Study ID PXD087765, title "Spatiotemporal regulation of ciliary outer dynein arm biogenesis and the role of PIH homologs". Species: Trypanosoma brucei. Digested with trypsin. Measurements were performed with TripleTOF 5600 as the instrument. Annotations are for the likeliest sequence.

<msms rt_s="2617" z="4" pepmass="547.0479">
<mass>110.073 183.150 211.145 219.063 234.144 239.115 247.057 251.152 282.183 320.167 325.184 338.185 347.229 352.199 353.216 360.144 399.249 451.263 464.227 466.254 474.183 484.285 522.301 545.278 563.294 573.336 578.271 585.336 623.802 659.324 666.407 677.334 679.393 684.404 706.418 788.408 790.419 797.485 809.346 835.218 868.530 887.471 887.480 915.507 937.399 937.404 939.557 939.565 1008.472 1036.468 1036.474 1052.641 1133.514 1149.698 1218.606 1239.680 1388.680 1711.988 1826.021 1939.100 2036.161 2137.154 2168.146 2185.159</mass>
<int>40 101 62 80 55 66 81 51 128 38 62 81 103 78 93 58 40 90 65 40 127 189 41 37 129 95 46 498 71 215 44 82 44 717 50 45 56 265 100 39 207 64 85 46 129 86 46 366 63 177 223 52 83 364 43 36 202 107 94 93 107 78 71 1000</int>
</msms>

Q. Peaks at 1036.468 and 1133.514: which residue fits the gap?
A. Difference 97.046, in line with proline (P) (residue mass 97.053).

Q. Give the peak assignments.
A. 110.073: H immonium | 183.150: int PL-CO | 211.145: int PL | 219.063: a2 | 234.144: y2 | 239.115: int TH | 247.057: b2 | 251.152: int HL | 282.183: int PIA | 320.167: int VTH-H2O | 325.184: int PLN | 338.185: int VTH | 347.229: y3 | 352.199: int THL | 353.216: int PIAA | 360.144: b3 | 399.249: y7++ | 451.263: int IVTH | 464.227: int PTHQ | 474.183: b4 | 484.285: y4 | 563.294: int PTHQV | 585.336: y5 | 623.802: b11++ | 659.324: b12++ | 679.393: y19+++ | 684.404: y6 | 797.485: y7 | 809.346: b7 | 868.530: y8 | 937.404: b8 | 939.565: y9 | 1008.472: a9 | 1036.468: b9 | 1052.641: y10 | 1133.514: b10 | 1149.698: y11 | 1388.680: b13 | 1711.988: y16 | 1826.021: y17 | 1939.100: y18 | 2036.161: y19 | 2185.159: precursor

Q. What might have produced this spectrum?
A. C[Methylthio]PLNPTHQVPIAAIVTHLSK - 0.99

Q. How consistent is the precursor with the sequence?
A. The calculated m/z equals 547.0460; accordingly, the error equals +3.5 ppm.